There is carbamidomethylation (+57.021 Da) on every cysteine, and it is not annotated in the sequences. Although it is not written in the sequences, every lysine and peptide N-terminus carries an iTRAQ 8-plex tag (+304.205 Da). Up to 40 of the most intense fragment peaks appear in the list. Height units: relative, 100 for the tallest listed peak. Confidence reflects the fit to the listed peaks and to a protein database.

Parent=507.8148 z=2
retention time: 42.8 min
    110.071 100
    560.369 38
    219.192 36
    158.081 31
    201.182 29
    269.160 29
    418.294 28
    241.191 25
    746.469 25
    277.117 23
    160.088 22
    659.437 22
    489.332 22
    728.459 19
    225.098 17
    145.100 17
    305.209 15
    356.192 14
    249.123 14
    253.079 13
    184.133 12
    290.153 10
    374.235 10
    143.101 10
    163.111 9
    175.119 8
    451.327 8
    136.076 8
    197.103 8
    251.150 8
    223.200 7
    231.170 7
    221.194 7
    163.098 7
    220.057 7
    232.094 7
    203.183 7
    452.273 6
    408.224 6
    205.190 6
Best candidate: LAAVSHL [good]
Modified residues: only the fixed ones | Formula: C39[13C]7H79N12[15N]O12 | Error: -2.5 ppm | Intensity explained: 49% | Bonds covered: 5 of 6 | Source protein: Pyridoxal-dependent decarboxylase domain-containing protein 1 (C7M84_002438, A0A423TQV1) | Species: Penaeus vannamei | Residues the ladder does not order: H6-L7
Labelled peaks: 110.07 (immonium H); 560.37 (b3+); 269.16 (y2+); 418.29 (b1+); 746.47 (b5+); 659.44 (b4+); 489.33 (b2+); 728.46 (b5-H2O+); 225.10 (internal SH); 305.21 (tag ion); 356.19 (y3+); 197.10 (internal SH-CO); 251.15 (y2-H2O+)

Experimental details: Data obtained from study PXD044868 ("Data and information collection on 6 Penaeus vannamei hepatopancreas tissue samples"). The sample originates from Penaeus vannamei. Sample conditions: material: hepatopancreas; treatment: white spot syndrome virus infection; time: 12 h post infection. Peptides were produced with trypsin as the protease. The experiment used Q Exactive HF as its mass spectrometer.